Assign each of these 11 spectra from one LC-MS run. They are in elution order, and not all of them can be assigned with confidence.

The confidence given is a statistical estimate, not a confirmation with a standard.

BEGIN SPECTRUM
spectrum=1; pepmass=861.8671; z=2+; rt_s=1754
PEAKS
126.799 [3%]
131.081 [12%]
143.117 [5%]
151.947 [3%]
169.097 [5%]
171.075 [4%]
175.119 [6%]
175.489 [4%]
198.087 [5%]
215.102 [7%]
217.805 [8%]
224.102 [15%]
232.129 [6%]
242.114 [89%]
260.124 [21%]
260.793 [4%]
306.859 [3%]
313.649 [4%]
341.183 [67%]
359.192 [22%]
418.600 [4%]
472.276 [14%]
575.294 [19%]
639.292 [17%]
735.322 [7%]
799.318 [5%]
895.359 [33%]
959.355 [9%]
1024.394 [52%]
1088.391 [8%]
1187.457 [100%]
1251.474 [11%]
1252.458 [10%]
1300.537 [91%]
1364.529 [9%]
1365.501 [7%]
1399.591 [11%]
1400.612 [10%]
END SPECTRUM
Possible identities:
- (cam)-TTVLYEC(cam)C(cam)P(ox)GYMR (prob. 60%)
- (cam)-TTVLYEC(cam)C(cam)PGYM(ox)R (prob. 15%)
- anything else (prob. 25%)
Neutral mass: 1721.720 Da
Marked peaks under the best match: a1+ = 131.081 | int. P(ox)G = 171.075 | y1+ = 175.119 | a2+ = 232.129 | b2-H2O+ = 242.114 | b2+ = 260.124 | b3-H2O+ = 341.183 | b3+ = 359.192 | b4+ = 472.276 | y5+ = 639.292 | y6+ = 799.318 | y7+ = 959.355 | y8+ = 1088.391 | y9+ = 1251.474 | y10+ = 1364.529

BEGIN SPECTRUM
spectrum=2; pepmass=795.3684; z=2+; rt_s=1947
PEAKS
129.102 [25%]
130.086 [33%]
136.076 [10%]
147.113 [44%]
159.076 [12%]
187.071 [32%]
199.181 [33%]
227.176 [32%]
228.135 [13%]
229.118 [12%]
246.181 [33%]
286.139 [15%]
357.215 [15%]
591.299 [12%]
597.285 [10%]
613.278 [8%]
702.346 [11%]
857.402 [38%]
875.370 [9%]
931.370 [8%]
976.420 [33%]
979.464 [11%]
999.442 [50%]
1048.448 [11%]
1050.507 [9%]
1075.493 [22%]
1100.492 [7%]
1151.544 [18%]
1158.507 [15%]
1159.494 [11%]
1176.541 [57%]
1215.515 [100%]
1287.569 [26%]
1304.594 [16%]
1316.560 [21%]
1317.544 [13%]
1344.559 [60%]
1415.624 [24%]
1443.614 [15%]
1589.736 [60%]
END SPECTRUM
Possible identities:
- GEVQTVTFDTDEVK + a sodium ion in place of a proton (+21.982 Da) (site open) (prob. 90%)
Taxon: Mus musculus; Neutral mass: 1588.722 Da
Marked peaks: y1-H2O+ = 129.102 | y1-NH3+ = 130.086 | y1+ = 147.113 | a2+ = 159.076 | b2+ = 187.071 | int. VQ = 228.135 | int. EV = 229.118 | y2+ = 246.181 | b3+ = 286.139 | y3-H2O+ = 357.215 | y5+ = 591.299 | b6-NH3+ = 597.285 | y12++ = 702.346 | y7+ = 875.370 | y8+ = 976.420 | b9+ = 999.442 | y9+ = 1075.493 | b10+ = 1100.492 | y10+ = 1176.541 | b11+ = 1215.515 | y11-NH3+ = 1287.569 | y11+ = 1304.594 | a12+ = 1316.560 | b12+ = 1344.559 | a13+ = 1415.624 | b13+ = 1443.614 | parent+ = 1589.736

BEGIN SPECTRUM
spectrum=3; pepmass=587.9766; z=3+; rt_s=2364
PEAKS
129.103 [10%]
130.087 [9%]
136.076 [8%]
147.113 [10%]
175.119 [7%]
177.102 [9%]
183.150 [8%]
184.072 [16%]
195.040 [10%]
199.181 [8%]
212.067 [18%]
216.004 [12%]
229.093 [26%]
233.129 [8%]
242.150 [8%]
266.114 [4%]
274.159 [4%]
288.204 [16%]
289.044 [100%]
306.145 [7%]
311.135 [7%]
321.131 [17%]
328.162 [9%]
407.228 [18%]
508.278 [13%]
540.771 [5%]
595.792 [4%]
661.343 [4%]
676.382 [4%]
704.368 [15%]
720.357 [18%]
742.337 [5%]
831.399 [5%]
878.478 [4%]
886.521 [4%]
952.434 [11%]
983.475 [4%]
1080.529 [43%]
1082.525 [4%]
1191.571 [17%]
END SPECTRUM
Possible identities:
- NNVILQPLQPDTPYK, carrying a sodium ion in place of a proton (+21.982 Da) at an undetermined site (prob. 90%)
Taxon: Mus musculus; Neutral mass: 1760.908 Da
Marked peaks: y1-H2O+ = 129.103 | y1-NH3+ = 130.087 | immonium Y = 136.076 | y1+ = 147.113 | b2-NH3+ = 212.067 | b2+ = 229.093 | b3-NH3+ = 311.135 | b3+ = 328.162 | y3+ = 407.228 | y4+ = 508.278 | y9++ = 540.771 | y10-H2O++ = 595.792 | y11++ = 661.343 | y6+ = 742.337 | y8+ = 983.475 | y9+ = 1080.529 | y10-NH3+ = 1191.571

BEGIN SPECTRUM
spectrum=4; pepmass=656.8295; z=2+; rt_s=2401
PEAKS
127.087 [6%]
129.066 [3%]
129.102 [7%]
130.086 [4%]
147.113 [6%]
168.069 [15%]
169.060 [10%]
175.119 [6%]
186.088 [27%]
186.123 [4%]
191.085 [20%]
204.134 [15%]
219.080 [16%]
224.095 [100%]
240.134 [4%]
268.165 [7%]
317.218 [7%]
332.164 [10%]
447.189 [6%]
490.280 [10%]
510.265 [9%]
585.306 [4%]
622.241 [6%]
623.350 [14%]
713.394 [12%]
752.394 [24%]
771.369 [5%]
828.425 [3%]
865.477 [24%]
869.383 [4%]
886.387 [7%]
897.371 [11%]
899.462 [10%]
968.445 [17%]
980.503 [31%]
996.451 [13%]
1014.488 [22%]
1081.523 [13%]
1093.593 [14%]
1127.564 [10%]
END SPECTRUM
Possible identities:
- GQIDADGFAVLGK and a sodium ion in place of a proton (+21.982 Da), position not fixed by the fragments (prob. 90%)
Taxon: Mus musculus; Neutral mass: 1311.644 Da
Marked peaks: y1-H2O+ = 129.102 | y1-NH3+ = 130.086 | y1+ = 147.113 | b2-NH3+ = 169.060 | b2+ = 186.088 | y2-H2O+ = 186.123 | y2+ = 204.134 | y3+ = 317.218 | b6+ = 622.241 | y8+ = 828.425 | a9+ = 869.383 | b9+ = 897.371 | y9+ = 899.462 | a10+ = 968.445 | b10+ = 996.451 | y10+ = 1014.488 | y11+ = 1127.564

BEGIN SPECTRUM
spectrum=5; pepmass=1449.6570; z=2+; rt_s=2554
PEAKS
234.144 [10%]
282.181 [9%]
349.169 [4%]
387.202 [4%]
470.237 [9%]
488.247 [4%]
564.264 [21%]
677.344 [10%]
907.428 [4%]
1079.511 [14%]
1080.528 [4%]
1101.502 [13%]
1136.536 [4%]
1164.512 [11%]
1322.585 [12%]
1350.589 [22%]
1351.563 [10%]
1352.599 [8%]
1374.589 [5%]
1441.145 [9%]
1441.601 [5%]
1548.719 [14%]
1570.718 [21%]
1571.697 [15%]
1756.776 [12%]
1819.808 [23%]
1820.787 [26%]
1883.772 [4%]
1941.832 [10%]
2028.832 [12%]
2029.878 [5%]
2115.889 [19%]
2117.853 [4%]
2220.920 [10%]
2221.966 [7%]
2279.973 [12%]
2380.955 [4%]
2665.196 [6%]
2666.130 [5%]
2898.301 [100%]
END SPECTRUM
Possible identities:
- ISVFATYSSGEGEPVTGDATTELSQDSK with a sodium ion in place of a proton (+21.982 Da); the site is not settled (prob. 40%)
- anything else (prob. 60%)
Neutral mass: 2897.299 Da
Marked peaks: y2+ = 234.144 | b3-H2O+ = 282.181 | y3+ = 349.169 | y5+ = 564.264 | y6+ = 677.344 | y8+ = 907.428 | y10+ = 1079.511 | a13+ = 1322.585 | b13+ = 1350.589 | y13+ = 1352.599 | parent-NH3++ = 1441.145 | y15+ = 1548.719 | y17+ = 1756.776 | b18+ = 1819.808 | y20+ = 2029.878 | b22+ = 2221.966 | y22+ = 2279.973 | b26+ = 2665.196 | parent+ = 2898.301

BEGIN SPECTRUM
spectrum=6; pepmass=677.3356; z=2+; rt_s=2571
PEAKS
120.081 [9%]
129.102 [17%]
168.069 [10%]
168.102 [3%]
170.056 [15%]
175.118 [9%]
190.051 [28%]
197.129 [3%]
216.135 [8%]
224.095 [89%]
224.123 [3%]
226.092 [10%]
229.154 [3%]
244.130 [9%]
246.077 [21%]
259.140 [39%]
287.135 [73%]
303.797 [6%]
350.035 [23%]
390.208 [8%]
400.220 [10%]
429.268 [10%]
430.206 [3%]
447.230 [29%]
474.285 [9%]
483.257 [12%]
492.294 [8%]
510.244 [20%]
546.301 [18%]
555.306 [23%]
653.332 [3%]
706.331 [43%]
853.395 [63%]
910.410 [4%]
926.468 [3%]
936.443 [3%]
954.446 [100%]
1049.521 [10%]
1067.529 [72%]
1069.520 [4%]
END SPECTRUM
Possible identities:
- (carb)-SGVLTFC(cam)VGTNR (prob. 85%)
- anything else (prob. 15%)
Explained intensity: 62%; Taxon: Mus musculus; Neutral mass: 1352.657 Da
Marked peaks: immonium F = 120.081 | b2-H2O+ = 170.056 | y1+ = 175.118 | a3+ = 259.140 | b3+ = 287.135 | y3+ = 390.208 | b4+ = 400.220 | y4-NH3+ = 430.206 | y4+ = 447.230 | b5-H2O+ = 483.257 | y5+ = 546.301 | y6+ = 706.331 | y7+ = 853.395 | y8-H2O+ = 936.443 | y8+ = 954.446 | y9-H2O+ = 1049.521 | y9+ = 1067.529

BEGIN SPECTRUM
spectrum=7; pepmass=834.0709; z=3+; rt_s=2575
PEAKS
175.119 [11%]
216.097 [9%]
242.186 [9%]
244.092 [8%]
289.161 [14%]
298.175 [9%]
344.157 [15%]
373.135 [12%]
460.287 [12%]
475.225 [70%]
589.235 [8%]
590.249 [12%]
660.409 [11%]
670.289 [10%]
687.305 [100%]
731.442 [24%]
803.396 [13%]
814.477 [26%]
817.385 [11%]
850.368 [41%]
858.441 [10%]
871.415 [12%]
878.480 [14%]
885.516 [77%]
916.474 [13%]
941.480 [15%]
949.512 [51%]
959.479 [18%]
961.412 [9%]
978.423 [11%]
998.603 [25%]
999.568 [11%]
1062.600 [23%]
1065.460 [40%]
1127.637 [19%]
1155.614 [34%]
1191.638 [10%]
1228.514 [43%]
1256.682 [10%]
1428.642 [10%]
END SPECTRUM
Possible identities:
- (carb)-LKPDTPYTITVYSQYPDGEGGR (prob. 45%)
- anything else (prob. 55%)
Neutral mass: 2499.191 Da
Marked peaks: y1+ = 175.119 | int. SQ = 216.097 | int. GEG = 244.092 | y3+ = 289.161 | y7++ = 344.157 | y5+ = 475.225 | y6+ = 590.249 | y7-NH3+ = 670.289 | y7+ = 687.305 | y8+ = 850.368 | b7+ = 858.441 | b8-H2O+ = 941.480 | b8+ = 959.479 | y9-NH3+ = 961.412 | y9+ = 978.423 | y10+ = 1065.460 | b10-H2O+ = 1155.614 | y11+ = 1228.514 | y13+ = 1428.642

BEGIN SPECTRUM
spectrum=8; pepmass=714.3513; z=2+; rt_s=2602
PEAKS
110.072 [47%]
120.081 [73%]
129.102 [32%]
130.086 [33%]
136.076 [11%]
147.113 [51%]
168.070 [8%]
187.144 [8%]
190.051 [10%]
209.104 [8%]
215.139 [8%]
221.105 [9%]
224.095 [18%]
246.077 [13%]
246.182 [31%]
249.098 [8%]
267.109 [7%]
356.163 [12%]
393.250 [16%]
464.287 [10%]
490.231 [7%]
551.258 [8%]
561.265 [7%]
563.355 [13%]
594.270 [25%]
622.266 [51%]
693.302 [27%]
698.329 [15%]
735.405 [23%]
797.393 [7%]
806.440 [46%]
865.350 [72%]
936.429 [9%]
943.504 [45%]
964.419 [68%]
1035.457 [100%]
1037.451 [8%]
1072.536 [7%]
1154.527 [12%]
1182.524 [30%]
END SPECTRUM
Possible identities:
- C(pyrocam)LVEHAGDVAFVK (prob. 70%)
- anything else (prob. 30%)
Neutral mass: 1426.688 Da
Marked peaks: immonium H = 110.072 | immonium F = 120.081 | y1-H2O+ = 129.102 | y1-NH3+ = 130.086 | y1+ = 147.113 | int. HA = 209.104 | y2+ = 246.182 | int. EH-H2O = 249.098 | int. EH = 267.109 | b3+ = 356.163 | y3+ = 393.250 | y4+ = 464.287 | y5+ = 563.355 | a5+ = 594.270 | b5+ = 622.266 | b6+ = 693.302 | y7+ = 735.405 | y8+ = 806.440 | b8+ = 865.350 | a9+ = 936.429 | y9+ = 943.504 | b9+ = 964.419 | b10+ = 1035.457 | y10+ = 1072.536 | a11+ = 1154.527 | b11+ = 1182.524

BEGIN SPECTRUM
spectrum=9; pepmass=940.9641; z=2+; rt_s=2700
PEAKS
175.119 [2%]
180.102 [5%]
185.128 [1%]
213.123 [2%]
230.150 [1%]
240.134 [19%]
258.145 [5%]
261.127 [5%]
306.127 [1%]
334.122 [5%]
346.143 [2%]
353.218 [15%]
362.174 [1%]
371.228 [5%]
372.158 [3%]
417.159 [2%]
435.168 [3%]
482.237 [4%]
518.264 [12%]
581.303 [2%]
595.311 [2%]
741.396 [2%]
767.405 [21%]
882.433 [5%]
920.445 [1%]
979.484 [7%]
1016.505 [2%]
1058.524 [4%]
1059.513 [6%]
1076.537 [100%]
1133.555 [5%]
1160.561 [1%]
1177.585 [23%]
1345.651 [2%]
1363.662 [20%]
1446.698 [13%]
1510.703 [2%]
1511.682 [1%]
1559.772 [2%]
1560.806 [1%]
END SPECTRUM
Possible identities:
- (cam)-VTIM(ox)WTPPDSVVSGYR (prob. 70%)
- anything else (prob. 30%)
Neutral mass: 1879.914 Da
Marked peaks: y1+ = 175.119 | a2+ = 230.150 | b2-H2O+ = 240.134 | b2+ = 258.145 | int. IM(ox) = 261.127 | int. M(ox)W-CO = 306.127 | int. M(ox)W = 334.122 | b3-H2O+ = 353.218 | int. TIM(ox) = 362.174 | b3+ = 371.228 | int. M(ox)WT-H2O = 417.159 | int. M(ox)WT = 435.168 | y4+ = 482.237 | b4+ = 518.264 | y5+ = 581.303 | int. PPDSVV = 595.311 | b6-CH4SO+ = 741.396 | y7+ = 767.405 | y8+ = 882.433 | y9+ = 979.484 | y10-H2O+ = 1058.524 | y10-NH3+ = 1059.513 | y10+ = 1076.537 | y11-NH3+ = 1160.561 | y11+ = 1177.585 | y12-H2O+ = 1345.651 | y12+ = 1363.662 | y13-CH4SO+ = 1446.698 | y13+ = 1510.703

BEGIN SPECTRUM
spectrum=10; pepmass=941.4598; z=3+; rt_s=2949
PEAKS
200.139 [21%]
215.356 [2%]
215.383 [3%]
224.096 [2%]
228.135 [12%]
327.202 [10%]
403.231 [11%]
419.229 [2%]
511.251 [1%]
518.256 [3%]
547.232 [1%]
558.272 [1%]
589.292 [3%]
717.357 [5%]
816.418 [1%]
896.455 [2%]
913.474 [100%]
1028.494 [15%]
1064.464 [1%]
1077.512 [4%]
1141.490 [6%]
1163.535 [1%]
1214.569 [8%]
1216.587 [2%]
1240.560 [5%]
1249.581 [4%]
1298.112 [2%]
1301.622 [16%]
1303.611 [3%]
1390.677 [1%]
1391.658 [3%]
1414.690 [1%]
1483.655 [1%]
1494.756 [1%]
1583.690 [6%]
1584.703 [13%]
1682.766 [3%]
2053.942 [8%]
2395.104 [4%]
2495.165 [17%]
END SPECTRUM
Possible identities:
- NLVTNQVTENTATISWDPVQADIDR with a sodium ion in place of a proton (+21.982 Da); the site is not settled (prob. 90%)
Taxon: Mus musculus; Neutral mass: 2821.358 Da
Marked peaks: a2+ = 200.139 | b2+ = 228.135 | b3+ = 327.202 | y3+ = 403.231 | int. PVQAD = 511.251 | y4+ = 518.256 | y5+ = 589.292 | y6+ = 717.357 | y7+ = 816.418 | y8-NH3+ = 896.455 | y8+ = 913.474 | y9+ = 1028.494 | y10+ = 1214.569 | y23++ = 1298.112 | y11+ = 1301.622 | b13-NH3+ = 1391.658 | y12+ = 1414.690 | y18+ = 2053.942 | y21+ = 2395.104

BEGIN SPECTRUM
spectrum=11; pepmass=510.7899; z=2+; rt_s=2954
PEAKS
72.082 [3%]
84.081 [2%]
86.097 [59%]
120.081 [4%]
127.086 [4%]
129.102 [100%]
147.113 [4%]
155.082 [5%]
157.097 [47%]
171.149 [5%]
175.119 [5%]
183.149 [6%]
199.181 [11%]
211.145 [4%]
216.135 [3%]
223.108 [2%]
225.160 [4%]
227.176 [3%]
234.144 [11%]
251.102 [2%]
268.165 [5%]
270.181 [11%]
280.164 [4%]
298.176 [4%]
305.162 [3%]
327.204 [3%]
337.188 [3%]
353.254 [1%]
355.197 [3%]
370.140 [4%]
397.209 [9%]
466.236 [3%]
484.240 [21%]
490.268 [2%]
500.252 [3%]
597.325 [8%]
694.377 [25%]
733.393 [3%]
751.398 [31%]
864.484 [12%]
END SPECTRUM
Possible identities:
- (carb)-ILGPLSYSK (prob. 90%)
Explained intensity: 88%; Taxon: Mus musculus; Neutral mass: 1019.565 Da
Marked peaks: immonium K-NH3 = 84.081 | immonium L/I = 86.097 | int. GP-CO = 127.086 | a1+ = 129.102 | y1+ = 147.113 | int. GP = 155.082 | b1+ = 157.097 | int. PL-CO = 183.149 | int. PL = 211.145 | y2-H2O+ = 216.135 | int. SY-CO = 223.108 | y2+ = 234.144 | int. SY = 251.102 | int. LGP = 268.165 | b2+ = 270.181 | int. PLS-H2O = 280.164 | int. PLS = 298.176 | b3+ = 327.204 | int. GPLS = 355.197 | y3+ = 397.209 | y4+ = 484.240 | y5+ = 597.325 | y6+ = 694.377 | y7-H2O+ = 733.393 | y7+ = 751.398 | y8+ = 864.484

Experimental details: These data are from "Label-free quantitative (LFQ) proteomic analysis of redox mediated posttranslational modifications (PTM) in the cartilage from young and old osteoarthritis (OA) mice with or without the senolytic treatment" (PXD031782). Biological source: Mus musculus. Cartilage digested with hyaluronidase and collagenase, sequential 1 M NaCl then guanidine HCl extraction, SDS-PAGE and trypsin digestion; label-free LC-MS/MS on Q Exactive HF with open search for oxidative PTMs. Digested with trypsin. Note that the instrument was Q Exactive HF.